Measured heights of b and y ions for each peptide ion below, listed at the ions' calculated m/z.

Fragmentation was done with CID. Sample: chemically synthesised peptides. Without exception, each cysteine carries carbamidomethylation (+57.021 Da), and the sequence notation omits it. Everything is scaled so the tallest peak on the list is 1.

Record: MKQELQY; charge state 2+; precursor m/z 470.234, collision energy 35
182.081 : 0.60 y1, 260.143 : 0.12 b2, 310.140 : 0.19 y2, 315.668 : 0.03 b5++, 379.697 : 0.44 b6++,
388.201 : 0.08 b3, 423.224 : 0.14 y3, 517.244 : 0.14 b4, 552.266 : 0.03 y4, 630.328 : 0.35 b5,
680.325 : 0.20 y5, 758.387 : 1.00 b6, 808.420 : 0.14 y6

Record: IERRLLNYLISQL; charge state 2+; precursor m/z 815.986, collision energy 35
243.134 : 0.02 b2, 347.193 : 0.01 y3, 391.256 : 0.02 b6++, 399.235 : 0.02 b3, 448.277 : 0.02 b7++,
529.809 : 0.09 b8++, 555.336 : 0.04 b4, 573.361 : 0.03 y5, 586.351 : 0.08 b9++, 616.872 : 0.01 y10++,
642.893 : 0.07 b10++, 668.420 : 0.02 b5, 686.409 : 0.14 b11++, 694.922 : 1.00 y11++, 736.424 : 0.12 y6,
750.438 : 0.23 b12++, 759.444 : 0.77 y12++, 781.504 : 0.03 b6, 895.547 : 0.02 b7, 1058.611 : 0.01 b8,
1232.736 : 0.02 y10, 1388.837 : 0.02 y11

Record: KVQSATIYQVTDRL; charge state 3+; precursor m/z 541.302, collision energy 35
228.171 : 0.02 b2, 288.203 : 0.02 y2, 302.177 : 0.08 y5++, 356.229 : 0.07 b3, 364.719 : 0.03 b7++,
366.206 : 0.12 y6++, 403.230 : 0.19 y3, 443.261 : 0.02 b4, 446.250 : 0.24 b8++, 447.738 : 0.23 y7++,
504.278 : 0.93 y4, 510.280 : 0.30 b9++, 514.298 : 0.08 b5, 554.803 : 0.05 y9++, 559.814 : 0.69 b10++,
603.346 : 0.45 y5, 610.338 : 0.19 b11++, 615.346 : 0.06 b6, 633.838 : 0.03 y11++, 667.851 : 0.02 b12++,
697.867 : 0.03 y12++, 728.430 : 0.36 b7, 731.405 : 0.18 y6, 745.902 : 1.00 b13++, 747.402 : 0.25 y13++,
891.493 : 0.10 b8, 894.468 : 0.04 y7, 1019.552 : 0.09 b9

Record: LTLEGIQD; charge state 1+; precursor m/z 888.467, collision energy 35
262.103 : 0.03 y2, 328.223 : 0.01 b3, 375.187 : 0.02 y3, 432.209 : 0.08 y4, 457.266 : 0.08 b4,
514.287 : 0.16 b5, 561.251 : 0.17 y5, 627.371 : 1.00 b6, 674.336 : 0.33 y6, 755.430 : 0.65 b7,
775.383 : 0.14 y7

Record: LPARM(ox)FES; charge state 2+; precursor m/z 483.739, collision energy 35
211.144 : 0.02 b2, 366.697 : 0.01 b6++, 378.671 : 0.02 y6++, 427.197 : 1.00 y7++, 431.218 : 0.40 b7++,
732.386 : 0.02 b6, 756.334 : 0.05 y6, 853.387 : 0.02 y7, 861.429 : 0.02 b7